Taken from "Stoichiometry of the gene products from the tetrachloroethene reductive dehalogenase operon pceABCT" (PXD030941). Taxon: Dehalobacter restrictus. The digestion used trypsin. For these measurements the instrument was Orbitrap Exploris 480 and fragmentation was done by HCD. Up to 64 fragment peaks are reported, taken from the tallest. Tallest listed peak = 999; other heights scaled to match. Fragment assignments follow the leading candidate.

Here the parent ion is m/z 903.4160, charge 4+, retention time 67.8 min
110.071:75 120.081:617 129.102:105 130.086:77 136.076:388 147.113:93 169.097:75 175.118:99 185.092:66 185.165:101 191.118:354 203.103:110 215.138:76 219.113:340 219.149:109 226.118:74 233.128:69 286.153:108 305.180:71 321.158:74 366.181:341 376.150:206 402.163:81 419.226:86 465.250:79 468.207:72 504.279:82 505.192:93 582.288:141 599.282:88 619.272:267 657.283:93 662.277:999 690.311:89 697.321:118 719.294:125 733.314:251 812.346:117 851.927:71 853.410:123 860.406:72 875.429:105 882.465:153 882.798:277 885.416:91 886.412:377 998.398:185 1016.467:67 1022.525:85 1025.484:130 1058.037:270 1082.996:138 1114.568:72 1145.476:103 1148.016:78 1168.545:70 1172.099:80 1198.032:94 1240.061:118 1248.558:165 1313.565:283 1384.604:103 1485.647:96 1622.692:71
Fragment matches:
ion	m/z
y1 +K	147.11
y3 +TG	305.18
y4 +N	419.23
y5 +Y	582.29
y6 +D	697.32
y7 +D	812.35
y9 +GE	998.40
y10 +F	1145.48
y12 +PA	1313.57
y12(2+)	657.28
y13 +A	1384.60
y14 +T	1485.65
y15 +H	1622.69
y20(2+)	1025.48
y21(2+) +D	1083.00
y23(2+) +TE	1198.03
y24(2+) +T	1248.56
b2 +AF	219.11
b3 +F	366.18
b4 +V	465.25
b8	853.41
b9 +Y	1016.47
y1-H2O	129.10
y1-NH3	130.09
y24-NH3(2+)	1240.06
a2	191.12
int(AP)	169.10
int(TT-H2O)	185.09
int(TT)	203.10
Imm-H	110.07
Imm-F	120.08
Imm-Y	136.08
Likeliest peptide: AFFVTTADYVTTEDGTGIVHTAPAFGEDDYNTGK
Confidence: 0.99
PTMs: none
Theoretical neutral mass: 3609.6424 Da
Intensity explained: 51%
Cleavages seen: 21 of 33
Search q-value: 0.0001
From protein: Isoleucine--tRNA ligase (ileS, A0A857DG91)
Protein positions: 298-331
Stretches of unproven order: A1-F2, T5-D8, T12-E13, G15-V19, P23-A24, G26-E27, T32-G33